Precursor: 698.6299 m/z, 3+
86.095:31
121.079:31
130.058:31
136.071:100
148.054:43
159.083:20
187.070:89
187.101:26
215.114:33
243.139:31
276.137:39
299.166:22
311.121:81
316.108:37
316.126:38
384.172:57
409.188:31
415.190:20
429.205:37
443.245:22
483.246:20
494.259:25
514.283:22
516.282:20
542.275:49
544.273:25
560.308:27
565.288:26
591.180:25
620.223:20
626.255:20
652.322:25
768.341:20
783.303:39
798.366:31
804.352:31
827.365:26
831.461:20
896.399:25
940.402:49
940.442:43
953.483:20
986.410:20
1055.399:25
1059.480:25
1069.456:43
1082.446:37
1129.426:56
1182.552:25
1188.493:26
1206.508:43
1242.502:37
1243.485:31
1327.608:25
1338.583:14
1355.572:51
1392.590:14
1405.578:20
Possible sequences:
#1 ADELLC(cam)WEDSAGHWLYE	0.99
PTMs: carbamidomethylation on C6; Formula: C94H128N22O31S; Theoretical neutral mass: 2092.8837 Da; Precursor error: -7.5 ppm; Cleavages seen: 8 of 16; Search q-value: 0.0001; Precursor neutral mass: 2092.868 Da; Residues whose order the peaks leave open: A1-D2, E8-A11, G12-L15, Y16-E17
Fragment assignments: 86.10 is imm L/I, 187.07 is b2, 311.12 is y2, 316.11 is b3, 429.21 is b4, 514.28 is a5, 542.28 is b5, 591.18 is internal C(cam)WED, 804.35 is y6, 1188.49 is y10-H2O, 1206.51 is y10, 1392.59 is y11

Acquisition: Organism of origin: Homo sapiens. Sample details: strain: 585A1 induced pluripotent stem cell line; material: cells. Digestion was done with trypsin. Mass spectrometer used: TripleTOF 5600.